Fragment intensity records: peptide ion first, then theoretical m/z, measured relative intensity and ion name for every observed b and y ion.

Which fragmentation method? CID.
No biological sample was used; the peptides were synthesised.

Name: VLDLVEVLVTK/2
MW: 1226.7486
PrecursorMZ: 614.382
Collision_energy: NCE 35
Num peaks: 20
213.160 180 b2
248.160 150 y2
328.187 360 b3
347.229 509 y3
441.271 270 b4
460.313 320 y4
508.305 10 y9++
540.339 440 b5
559.381 220 y5
564.847 30 y10++
669.382 160 b6
688.424 929 y6
768.450 270 b7
787.492 709 y7
881.534 500 b8
900.576 200 y8
980.603 220 b9
1015.603 999 y9
1081.650 50 b10
1128.688 40 y10

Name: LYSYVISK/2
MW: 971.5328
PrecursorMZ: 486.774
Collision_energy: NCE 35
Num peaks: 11
234.145 30 y2
277.155 290 b2
347.229 30 y3
364.187 40 b3
430.232 40 y7++
446.297 20 y4
609.361 50 y5
626.318 10 b5
696.393 999 y6
739.403 10 b6
859.456 40 y7

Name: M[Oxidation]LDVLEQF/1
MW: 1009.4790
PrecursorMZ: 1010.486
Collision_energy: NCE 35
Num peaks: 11
294.145 30 y2
376.154 110 b3
423.187 30 y3
475.222 300 b4
536.271 120 y4
588.306 440 b5
635.340 100 y5
717.349 749 b6
750.367 50 y6
845.407 999 b7
863.451 20 y7

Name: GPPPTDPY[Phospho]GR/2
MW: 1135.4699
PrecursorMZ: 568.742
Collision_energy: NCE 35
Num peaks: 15
175.119 10 y1
232.140 10 y2
252.134 60 b3
349.187 10 b4
443.179 10 y7++
450.235 30 b5
475.170 30 y3
491.705 999 y8++
540.232 90 y9++
572.223 20 y4
687.250 60 y5
788.297 20 y6
885.350 280 y7
905.344 10 b8
982.403 430 y8

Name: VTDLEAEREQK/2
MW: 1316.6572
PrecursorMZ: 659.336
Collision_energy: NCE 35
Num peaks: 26
201.123 60 b2
275.171 120 y2
316.150 220 b3
380.701 60 y6++
404.214 30 y3
429.234 90 b4
445.222 90 y7++
457.733 10 b8++
501.764 999 y8++
522.254 50 b9++
558.277 120 b5
559.278 689 y9++
560.315 579 y4
586.283 50 b10++
609.802 819 y10++
629.314 110 b6
689.358 270 y5
758.357 90 b7
760.395 909 y6
889.437 659 y7
914.458 160 b8
1002.521 170 y8
1043.500 779 b9
1117.548 290 y9
1171.559 410 b10
1218.596 30 y10

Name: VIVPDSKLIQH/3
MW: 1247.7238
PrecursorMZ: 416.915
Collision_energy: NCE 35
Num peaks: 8
213.160 170 b2
312.228 70 b3
363.219 230 y6++
469.259 240 y8++
510.303 20 y4
518.793 999 y9++
524.308 40 b5
575.335 80 y10++

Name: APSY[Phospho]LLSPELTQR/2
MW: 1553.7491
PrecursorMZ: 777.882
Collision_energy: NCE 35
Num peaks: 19
303.178 20 y2
404.225 60 y3
499.159 50 b4
517.309 70 y4
612.243 160 b5
646.352 30 y5
693.837 10 y11++
725.327 330 b6
742.363 110 y12++
743.405 999 y6
812.359 180 b7
830.437 859 y7
943.521 290 y8
1038.454 40 b9
1056.605 130 y9
1151.538 30 b10
1299.634 30 y10
1380.645 10 b12
1386.667 40 y11